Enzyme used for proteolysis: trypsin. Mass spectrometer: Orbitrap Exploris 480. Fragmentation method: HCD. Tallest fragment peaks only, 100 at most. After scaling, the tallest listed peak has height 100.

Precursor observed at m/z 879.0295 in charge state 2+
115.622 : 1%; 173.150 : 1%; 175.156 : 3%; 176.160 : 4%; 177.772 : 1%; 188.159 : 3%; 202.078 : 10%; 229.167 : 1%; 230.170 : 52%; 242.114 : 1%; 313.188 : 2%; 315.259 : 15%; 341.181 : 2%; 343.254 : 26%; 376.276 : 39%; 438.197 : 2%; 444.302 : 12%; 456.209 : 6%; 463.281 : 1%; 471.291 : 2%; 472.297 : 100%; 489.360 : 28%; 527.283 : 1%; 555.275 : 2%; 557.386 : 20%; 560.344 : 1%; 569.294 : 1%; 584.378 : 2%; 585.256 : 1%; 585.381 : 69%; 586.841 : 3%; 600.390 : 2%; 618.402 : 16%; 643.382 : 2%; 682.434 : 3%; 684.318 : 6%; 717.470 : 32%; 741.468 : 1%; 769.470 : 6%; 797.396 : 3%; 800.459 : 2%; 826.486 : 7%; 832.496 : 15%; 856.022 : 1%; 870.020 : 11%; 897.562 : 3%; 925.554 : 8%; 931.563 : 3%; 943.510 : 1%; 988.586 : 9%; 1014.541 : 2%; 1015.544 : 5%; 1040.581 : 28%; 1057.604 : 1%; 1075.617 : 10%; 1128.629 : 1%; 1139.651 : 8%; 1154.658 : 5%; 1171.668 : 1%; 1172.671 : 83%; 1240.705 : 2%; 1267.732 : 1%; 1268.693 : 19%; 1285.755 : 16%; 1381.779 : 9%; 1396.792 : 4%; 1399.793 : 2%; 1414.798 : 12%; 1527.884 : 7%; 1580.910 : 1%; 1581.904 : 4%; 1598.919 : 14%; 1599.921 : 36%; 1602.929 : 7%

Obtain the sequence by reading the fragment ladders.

The precursor sits at m/z 879.0295 with charge 2+, so the neutral mass is 1756.044 Da.

Starting from water plus a proton (19.018), the y series reads from the C-terminus:
y1 376.276: +357.258 = K(+229.16)
y2 489.360: +113.084 = L/I
y3 618.402: +129.042 = E
y4 717.470: +99.068 = V
y5 832.496: +115.026 = D
y6 931.563: +99.067 = V
y7 988.586: +57.023 = G
y8 1075.617: +87.031 = S
y9 1172.671: +97.054 = P
y10 1285.755: +113.084 = L/I
y11 1414.798: +129.043 = E
Step from the last y ion to MH+: 342.25 = L/I with the terminal +229.16

b ions: N-terminus first, starting mass one proton (1.007):
b1 343.254: +342.247 = L/I with the terminal +229.16
b2 472.297: +129.043 = E
b3 585.381: +113.084 = L/I
b4 682.434: +97.053 = P
b5 769.470: +87.036 = S
b6 826.486: +57.016 = G
b7 925.554: +99.068 = V
b8 1040.581: +115.027 = D
b9 1139.651: +99.070 = V
b10 1268.693: +129.042 = E
b11 1381.779: +113.086 = L/I
Subtract the last b ion from the whole peptide (MH+, less water): 357.26 = K(+229.16)

Record: peptide [TMT6plex]-LELPSGVDVEIK[TMT6plex], matched; mass 1756.039 Da, calculated. Telling L from I takes more than these masses.

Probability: 99%
Fragment annotation: {"intact tag": 230.170, "internal-PSG": 242.114, "a1": 315.259, "internal-PSGV": 341.181, "b1": 343.254, "y1": 376.276, "a2": 444.302, "internal-PSGVD": 456.209, "b2": 472.297, "y2": 489.360, "internal-PSGVDV": 555.275, "a3": 557.386, "b3": 585.381, "y9++": 586.841, "y3-H2O": 600.390, "y3": 618.402, "y10++": 643.382, "b4": 682.434, "y4": 717.470, "a5": 741.468, "b5": 769.470, "b6": 826.486, "y5": 832.496, "p-H2O++": 870.020, "a7": 897.562, "b7": 925.554, "y6": 931.563, "y7": 988.586, "b8": 1040.581, "y8-H2O": 1057.604, "y8": 1075.617, "b9": 1139.651, "y9-H2O": 1154.658, "y9": 1172.671, "a10": 1240.705, "b10": 1268.693, "y10": 1285.755, "b11": 1381.779, "y11-H2O": 1396.792, "y11": 1414.798}